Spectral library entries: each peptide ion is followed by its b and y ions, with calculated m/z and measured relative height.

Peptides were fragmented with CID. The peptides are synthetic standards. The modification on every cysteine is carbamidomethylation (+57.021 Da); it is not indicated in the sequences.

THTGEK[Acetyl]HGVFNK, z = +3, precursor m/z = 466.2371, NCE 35
147.113 4 y1
199.095 2 b4^2
204.616 3 y3^2
239.114 44 b2
254.150 1 y4^2
261.156 4 y2
340.162 7 b3
351.190 11 y6^2
397.183 1 b4
408.224 26 y3
417.199 18 b7^2
436.243 38 y7^2
445.709 30 b8^2
495.244 6 b9^2
500.764 2 y8^2
507.293 4 y4
526.226 12 b5
529.275 41 y9^2
564.314 31 y5
568.778 15 b10^2
579.799 100 y10^2
625.799 18 b11^2
648.328 8 y11^2
696.331 3 b6
701.373 6 y6
833.390 1 b7
871.478 1 y7

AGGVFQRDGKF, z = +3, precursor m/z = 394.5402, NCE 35
129.066 7 b2
186.087 3 b3
285.156 7 b4
311.669 2 y5^2
351.203 3 y3
375.698 4 y6^2
432.224 2 b5
444.720 2 b9^2
449.233 80 y7^2
498.767 6 y8^2
508.767 2 b10^2
527.277 77 y9^2
555.788 100 y10^2

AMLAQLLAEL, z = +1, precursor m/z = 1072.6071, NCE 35
515.265 1 b5
558.350 2 y5
628.349 7 b6
686.408 2 y6
741.433 16 b7
757.445 3 y7
812.470 25 b8
870.529 4 y8
941.512 100 b9

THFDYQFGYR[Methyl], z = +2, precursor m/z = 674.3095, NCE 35
239.114 28 b2
352.198 1 y2
386.182 17 b3
409.219 5 y3
498.714 3 b8^2
501.209 9 b4
555.256 1 y8^2
556.288 11 y4
580.246 1 b9^2
623.786 24 y9^2
664.273 34 b5
684.346 7 y5
792.331 7 b6
847.410 17 y6
939.400 4 b7
962.437 35 y7
996.421 1 b8
1109.505 100 y8
1159.484 5 b9

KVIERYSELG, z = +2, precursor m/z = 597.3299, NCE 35
189.123 2 y2
228.171 3 b2
313.703 1 b5^2
341.255 2 b3
395.235 1 b6^2
438.751 3 b7^2
470.297 4 b4
483.748 2 y8^2
503.272 37 b8^2
533.282 2 y9^2
559.814 100 b9^2
568.261 3 y5
626.398 5 b5
724.362 9 y6
789.462 5 b6
853.405 15 y7
876.494 6 b7
966.489 59 y8
1005.536 11 b8
1065.557 34 y9

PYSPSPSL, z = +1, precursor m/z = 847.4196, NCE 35
316.187 79 y3
348.155 9 b3
403.219 19 y4
445.208 5 b4
500.271 100 y5
532.240 43 b5
587.304 56 y6
629.293 5 b6
716.325 30 b7

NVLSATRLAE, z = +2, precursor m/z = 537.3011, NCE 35
214.119 27 b2
219.098 18 y2
327.203 33 b3
332.182 10 y3
371.714 8 b7^2
414.235 15 b4
428.256 16 b8^2
430.745 12 y8^2
463.775 86 b9^2
480.280 4 y9^2
485.272 6 b5
488.283 13 y4
586.320 7 b6
589.330 25 y5
660.367 23 y6
742.421 23 b7
747.400 74 y7
855.505 51 b8
860.484 100 y8
926.542 64 b9